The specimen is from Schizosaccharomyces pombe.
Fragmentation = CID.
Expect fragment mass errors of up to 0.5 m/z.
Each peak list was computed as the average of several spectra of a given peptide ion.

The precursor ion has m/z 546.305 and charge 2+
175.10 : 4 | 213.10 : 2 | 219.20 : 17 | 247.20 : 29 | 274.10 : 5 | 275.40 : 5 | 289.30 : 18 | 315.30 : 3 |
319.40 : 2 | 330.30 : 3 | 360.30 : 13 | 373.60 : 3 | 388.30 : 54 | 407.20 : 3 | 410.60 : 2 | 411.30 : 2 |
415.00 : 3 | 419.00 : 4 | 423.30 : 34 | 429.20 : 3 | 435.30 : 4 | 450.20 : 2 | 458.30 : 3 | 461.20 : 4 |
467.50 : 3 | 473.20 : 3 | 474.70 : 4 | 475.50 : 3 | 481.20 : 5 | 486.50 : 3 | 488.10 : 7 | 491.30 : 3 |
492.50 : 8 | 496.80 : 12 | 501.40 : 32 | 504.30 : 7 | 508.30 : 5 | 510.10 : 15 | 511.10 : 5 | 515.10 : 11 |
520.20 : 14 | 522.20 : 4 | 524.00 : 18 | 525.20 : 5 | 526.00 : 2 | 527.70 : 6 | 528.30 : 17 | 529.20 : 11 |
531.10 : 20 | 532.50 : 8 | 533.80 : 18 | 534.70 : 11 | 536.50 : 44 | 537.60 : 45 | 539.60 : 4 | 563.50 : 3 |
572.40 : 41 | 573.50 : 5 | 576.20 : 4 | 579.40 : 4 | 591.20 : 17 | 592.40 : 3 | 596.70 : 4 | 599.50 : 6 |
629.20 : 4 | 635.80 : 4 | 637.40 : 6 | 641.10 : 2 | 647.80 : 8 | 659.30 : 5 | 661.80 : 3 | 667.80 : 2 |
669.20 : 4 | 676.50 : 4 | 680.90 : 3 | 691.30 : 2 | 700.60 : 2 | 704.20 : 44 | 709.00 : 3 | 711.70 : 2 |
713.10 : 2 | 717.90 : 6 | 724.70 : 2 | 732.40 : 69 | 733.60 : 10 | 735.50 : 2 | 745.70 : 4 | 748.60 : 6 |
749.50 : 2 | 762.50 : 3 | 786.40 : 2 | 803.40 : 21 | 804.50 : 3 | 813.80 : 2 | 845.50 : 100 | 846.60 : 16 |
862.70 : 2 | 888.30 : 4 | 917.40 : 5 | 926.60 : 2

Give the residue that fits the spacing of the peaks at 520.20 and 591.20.
They sit 71.00 apart, and that matches alanine (A) (residue mass 71.04).

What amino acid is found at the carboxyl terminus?
The residue is arginine (R).

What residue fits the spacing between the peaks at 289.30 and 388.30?
The residue matching the gap of 99.00 is valine (V), residue mass 99.07.

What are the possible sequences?
1) VFLC(cam)AIVNR - 99%

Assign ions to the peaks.
175.10 (y1), 289.30 (y2), 388.30 (y3), 501.40 (y4), 572.40 (y5), 732.40 (y6), 845.50 (y7), 423.30 (y7^2+), 496.80 (y8^2+), 247.20 (b2), 360.30 (b3), 520.20 (b4), 591.20 (b5), 803.40 (b7), 219.20 (a2), 537.60 (prec-H2O^2+), 573.50 (y5 isotope), 733.60 (y6 isotope), 804.50 (b7 isotope), 846.60 (y7 isotope)

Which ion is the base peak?
m/z 845.50 is assigned as y7, that is, the last 7 residues (LCAIVNR), charge 1+.

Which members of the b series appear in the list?
b2, b3, b4, b5 and b7.

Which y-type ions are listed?
y1, y2, y3, y4, y5, y6, y7 and y8.

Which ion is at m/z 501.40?
The peak at m/z 501.40 is assigned to y4, which represents the last 4 residues (IVNR), charge 1+.